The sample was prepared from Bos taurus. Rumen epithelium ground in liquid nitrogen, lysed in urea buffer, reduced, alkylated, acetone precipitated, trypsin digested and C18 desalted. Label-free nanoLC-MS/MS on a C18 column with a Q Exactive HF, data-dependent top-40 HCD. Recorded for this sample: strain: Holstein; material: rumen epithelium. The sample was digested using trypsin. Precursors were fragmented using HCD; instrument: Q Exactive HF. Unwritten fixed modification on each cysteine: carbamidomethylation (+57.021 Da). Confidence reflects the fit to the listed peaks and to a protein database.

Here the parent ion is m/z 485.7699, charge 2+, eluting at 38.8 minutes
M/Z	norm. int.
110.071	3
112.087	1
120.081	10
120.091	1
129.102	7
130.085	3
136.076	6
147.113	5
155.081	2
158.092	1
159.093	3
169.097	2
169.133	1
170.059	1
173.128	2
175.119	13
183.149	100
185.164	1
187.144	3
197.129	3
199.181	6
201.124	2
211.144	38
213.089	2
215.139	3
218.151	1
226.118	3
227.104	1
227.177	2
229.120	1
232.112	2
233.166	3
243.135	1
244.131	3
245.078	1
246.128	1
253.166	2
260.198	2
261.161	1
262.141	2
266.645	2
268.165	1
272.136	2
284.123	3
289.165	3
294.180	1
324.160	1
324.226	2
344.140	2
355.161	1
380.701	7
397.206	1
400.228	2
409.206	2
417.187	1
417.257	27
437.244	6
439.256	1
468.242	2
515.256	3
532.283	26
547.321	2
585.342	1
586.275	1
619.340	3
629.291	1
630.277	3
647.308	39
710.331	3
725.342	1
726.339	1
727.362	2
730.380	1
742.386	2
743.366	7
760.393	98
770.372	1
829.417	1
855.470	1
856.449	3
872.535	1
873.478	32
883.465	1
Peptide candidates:
1. PIIDDKNR [confident, 99%]
Mods: none | Formula: C41H71N13O14 | Calculated mass: 969.5243 Da | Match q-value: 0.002 | Observed mass: 969.525 Da
Fragment matches:
- 112.09: Imm-R-NH3
- 158.09: y1-NH3
- 175.12: y1
- 183.15: a2
- 199.18: int(II-CO)
- 201.12: int(ID-CO)
- 211.14: b2
- 227.18: int(II)
- 229.12: int(ID)
- 244.13: int(DK)
- 266.65: y4 2+
- 272.14: y2-NH3
- 289.17: y2
- 324.16: y5 2+
- 324.23: b3
- 380.70: y6 2+
- 400.23: y3-NH3
- 417.26: y3
- 437.24: y7 2+
- 439.26: b4
- 515.26: y4-NH3
- 532.28: y4
- 630.28: y5-NH3
- 647.31: y5
- 742.39: y6-H2O
- 743.37: y6-NH3
- 760.39: y6
- 855.47: y7-H2O
- 856.45: y7-NH3
- 873.48: y7